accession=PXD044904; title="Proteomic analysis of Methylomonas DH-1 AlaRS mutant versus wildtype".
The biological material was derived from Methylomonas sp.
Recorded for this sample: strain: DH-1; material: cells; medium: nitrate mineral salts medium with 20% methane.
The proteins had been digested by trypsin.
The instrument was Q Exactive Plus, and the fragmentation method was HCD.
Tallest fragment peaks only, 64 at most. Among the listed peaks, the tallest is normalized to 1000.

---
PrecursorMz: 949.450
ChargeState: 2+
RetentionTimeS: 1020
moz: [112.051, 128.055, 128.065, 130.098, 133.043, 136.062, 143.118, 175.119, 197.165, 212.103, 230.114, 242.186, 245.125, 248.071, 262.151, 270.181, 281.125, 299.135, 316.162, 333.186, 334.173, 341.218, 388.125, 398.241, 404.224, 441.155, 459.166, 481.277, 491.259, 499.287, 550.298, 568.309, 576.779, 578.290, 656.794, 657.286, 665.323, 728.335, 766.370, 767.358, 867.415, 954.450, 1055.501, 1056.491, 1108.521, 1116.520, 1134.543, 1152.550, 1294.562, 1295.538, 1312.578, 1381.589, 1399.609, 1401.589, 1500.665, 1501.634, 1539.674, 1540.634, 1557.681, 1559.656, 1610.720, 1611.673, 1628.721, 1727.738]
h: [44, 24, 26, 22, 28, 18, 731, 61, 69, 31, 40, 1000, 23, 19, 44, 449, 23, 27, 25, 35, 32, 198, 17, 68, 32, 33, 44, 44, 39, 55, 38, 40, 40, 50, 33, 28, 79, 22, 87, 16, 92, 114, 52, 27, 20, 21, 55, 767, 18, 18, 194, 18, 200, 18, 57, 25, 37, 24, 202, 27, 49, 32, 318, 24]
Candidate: (+57.02)-LVAGTSC(+57.02)PTSTTSSSAASR
Conf.: 0.60
Observed mass: 1896.885 Da
Identified fragments: 175.119: y1, 262.151: y2, 333.186: y3, 404.224: y4, 491.259: y5, 578.290: y6, 665.323: y7, 766.370: y8, 867.415: y9, 954.450: y10, 1055.501: y11, 1152.550: y12, 576.779: y12++, 1312.578: y13, 656.794: y13++, 1399.609: y14, 1500.665: y15, 1557.681: y16, 1628.721: y17, 270.181: b2, 341.218: b3, 398.241: b4, 499.287: b5, 245.125: y2-NH3, 316.162: y3-NH3, 1134.543: y12-H2O, 1294.562: y13-H2O, 1539.674: y16-H2O, 1610.720: y17-H2O, 481.277: b5-H2O, 568.309: b6-H2O, 728.335: b7-H2O, 143.118: a1, 242.186: a2, 212.103: int AGT-H2O, 230.114: int AGT, 248.071: int SC(+57.02), 133.043: imm. C(cam)